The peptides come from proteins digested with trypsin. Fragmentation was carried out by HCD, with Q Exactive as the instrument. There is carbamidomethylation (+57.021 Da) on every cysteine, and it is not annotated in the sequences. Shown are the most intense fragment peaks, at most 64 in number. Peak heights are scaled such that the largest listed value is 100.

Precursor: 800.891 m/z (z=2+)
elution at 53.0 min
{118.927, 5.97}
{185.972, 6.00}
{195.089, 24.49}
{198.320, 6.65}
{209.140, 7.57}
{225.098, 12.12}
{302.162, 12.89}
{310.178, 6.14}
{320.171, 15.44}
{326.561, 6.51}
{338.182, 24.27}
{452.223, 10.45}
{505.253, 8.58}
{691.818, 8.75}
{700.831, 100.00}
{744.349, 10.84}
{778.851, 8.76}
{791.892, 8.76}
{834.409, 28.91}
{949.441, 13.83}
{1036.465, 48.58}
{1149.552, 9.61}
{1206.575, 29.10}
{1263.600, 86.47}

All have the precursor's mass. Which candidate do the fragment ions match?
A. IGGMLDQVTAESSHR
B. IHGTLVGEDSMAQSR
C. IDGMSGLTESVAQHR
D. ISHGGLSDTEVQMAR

Chosen: D (ISHGGLSDTEVQMAR). Matched b and y ions by option: 1 for A, 2 for B, 1 for C and 11 for D.

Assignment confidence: 0.99
Explained peaks: 195.089 internal-HG; 225.098 internal-SH; 320.171 b3-H2O; 338.182 b3; 452.223 b5; 505.253 y4; 691.818 y13-H2O++; 700.831 y13++; 744.349 y14++; 791.892 prec-H2O++; 834.409 y7; 949.441 y8; 1036.465 y9; 1149.552 y10; 1206.575 y11; 1263.600 y12